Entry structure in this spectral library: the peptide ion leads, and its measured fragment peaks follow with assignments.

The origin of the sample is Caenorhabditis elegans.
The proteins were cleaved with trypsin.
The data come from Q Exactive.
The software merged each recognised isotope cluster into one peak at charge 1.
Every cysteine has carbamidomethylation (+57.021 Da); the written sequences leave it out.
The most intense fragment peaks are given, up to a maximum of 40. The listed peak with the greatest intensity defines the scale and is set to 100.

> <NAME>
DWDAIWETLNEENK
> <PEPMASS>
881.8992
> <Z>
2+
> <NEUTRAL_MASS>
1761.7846
    [1162.540] 100 "y9"
    [417.139] 94 "b3"
    [488.178] 73 "b4"
    [976.456] 47 "y8"
    [1144.547] 46
    [832.449] 36
    [302.111] 35 "b2"
    [274.119] 35 "a2"
    [847.412] 32 "y7"
    [183.149] 30
    [633.284] 25 "y5"
    [152.057] 24
    [211.143] 24
    [159.091] 11 "imm. W"
    [761.419] 10
    [1032.470] 9
    [390.198] 9 "y3"
    [284.102] 8 "b2-H2O"
    [158.947] 8
    [425.239] 8
    [992.421] 7
    [1275.621] 6 "y10"
    [946.539] 6
    [1398.469] 6
    [310.214] 6
    [1762.774] 6
    [300.655] 5
    [140.045] 5
    [220.685] 5
$$$$
Posterior probability: 99%

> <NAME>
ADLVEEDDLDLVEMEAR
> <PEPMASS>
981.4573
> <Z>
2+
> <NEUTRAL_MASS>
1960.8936
    [300.154] 100 "b3"
    [1563.675] 69 "y13"
    [1434.644] 53 "y12"
    [152.056] 44
    [847.431] 42 "y7"
    [635.276] 26 "y5"
    [1305.599] 26 "y11"
    [962.461] 22 "y8"
    [1075.556] 16 "y9"
    [1190.565] 14 "y10"
    [588.189] 14
    [1564.710] 13
    [994.472] 13
    [734.355] 12 "y6"
    [489.161] 12
    [1650.021] 11
    [159.091] 10
    [637.288] 10
    [645.314] 10
    [556.848] 10
    [366.882] 9
    [165.158] 9
    [230.946] 8
$$$$
Posterior probability: 99%

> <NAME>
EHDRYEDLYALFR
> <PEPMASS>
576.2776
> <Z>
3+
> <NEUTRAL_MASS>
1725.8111
    [927.358] 100 "b7-H2O"
    [506.309] 73 "y4"
    [669.370] 62 "y5"
    [945.368] 40 "b7"
    [355.071] 27
    [1460.721] 25 "y11"
    [435.270] 23 "y3"
    [175.119] 19 "y1"
    [249.099] 12 "b2-H2O"
    [322.185] 10 "y2"
    [782.455] 10 "y6"
    [533.264] 9 "y12+++"
    [1040.443] 8 "b8-H2O"
    [221.103] 7
    [520.225] 6 "b4-H2O"
    [305.160] 6 "y2-NH3"
    [285.009] 6
    [147.112] 4
    [897.486] 4 "y7"
    [299.061] 4
    [267.109] 4 "b2"
    [328.151] 4
    [239.094] 4
    [1058.455] 4 "b8"
    [207.112] 4
    [406.671] 4 "b6-H2O++"
    [342.148] 3 "b5-H2O++"
    [515.733] 3
    [159.092] 3
    [408.666] 3
    [455.173] 3
    [731.873] 3
    [673.351] 3 "y10++"
    [564.245] 3
    [201.123] 3
    [679.264] 2
    [158.092] 2 "y1-NH3"
    [630.224] 2
    [351.152] 2 "b5++"
    [1766.647] 2
$$$$
Posterior probability: 99%